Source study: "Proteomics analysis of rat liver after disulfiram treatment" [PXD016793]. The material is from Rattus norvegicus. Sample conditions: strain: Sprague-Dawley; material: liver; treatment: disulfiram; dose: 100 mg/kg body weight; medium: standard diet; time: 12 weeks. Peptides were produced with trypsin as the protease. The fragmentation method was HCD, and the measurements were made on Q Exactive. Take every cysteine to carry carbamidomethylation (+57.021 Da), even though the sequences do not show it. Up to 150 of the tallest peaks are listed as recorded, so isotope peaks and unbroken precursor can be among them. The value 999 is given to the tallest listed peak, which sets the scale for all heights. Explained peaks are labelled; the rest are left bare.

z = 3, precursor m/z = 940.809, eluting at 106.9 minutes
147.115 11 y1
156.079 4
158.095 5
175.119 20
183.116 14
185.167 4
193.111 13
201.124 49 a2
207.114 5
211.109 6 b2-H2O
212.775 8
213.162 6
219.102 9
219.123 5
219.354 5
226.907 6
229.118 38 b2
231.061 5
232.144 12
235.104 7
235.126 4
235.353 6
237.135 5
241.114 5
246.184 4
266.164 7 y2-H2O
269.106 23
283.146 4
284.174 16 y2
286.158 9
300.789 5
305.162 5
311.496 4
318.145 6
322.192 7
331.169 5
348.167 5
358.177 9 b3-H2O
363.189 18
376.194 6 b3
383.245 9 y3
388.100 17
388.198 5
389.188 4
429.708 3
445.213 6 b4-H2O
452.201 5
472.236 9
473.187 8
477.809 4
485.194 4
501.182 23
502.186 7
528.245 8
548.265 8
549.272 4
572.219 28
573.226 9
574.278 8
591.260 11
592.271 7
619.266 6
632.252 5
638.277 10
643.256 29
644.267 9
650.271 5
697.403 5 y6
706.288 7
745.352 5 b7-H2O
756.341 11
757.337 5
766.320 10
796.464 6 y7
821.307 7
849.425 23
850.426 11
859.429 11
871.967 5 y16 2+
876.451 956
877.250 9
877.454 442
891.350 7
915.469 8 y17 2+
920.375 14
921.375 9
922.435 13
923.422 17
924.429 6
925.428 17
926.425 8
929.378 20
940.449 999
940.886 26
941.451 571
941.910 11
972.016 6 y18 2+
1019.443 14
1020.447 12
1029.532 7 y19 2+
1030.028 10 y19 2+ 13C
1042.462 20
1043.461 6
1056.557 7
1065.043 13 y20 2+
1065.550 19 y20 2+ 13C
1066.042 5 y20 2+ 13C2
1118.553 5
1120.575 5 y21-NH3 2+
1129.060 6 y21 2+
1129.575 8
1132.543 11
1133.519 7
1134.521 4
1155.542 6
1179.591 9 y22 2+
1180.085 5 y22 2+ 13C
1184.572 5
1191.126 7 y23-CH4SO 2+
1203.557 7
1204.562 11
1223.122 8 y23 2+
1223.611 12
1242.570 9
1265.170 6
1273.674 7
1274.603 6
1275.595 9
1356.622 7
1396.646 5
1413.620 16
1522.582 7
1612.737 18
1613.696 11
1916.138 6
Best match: EVFSTQADLSGITGDKDLM[+15.9949]VSQVVHK
Match confidence: 60%
Could also be: none found
Precursor neutral mass: 2819.405 Da
Another precursor seems to contribute: HMSEFMQCNLDELVK [z=2] - b2 269.11, b5 632.25, b7 891.35, y9 1118.55, b12 1522.58, y13 1612.74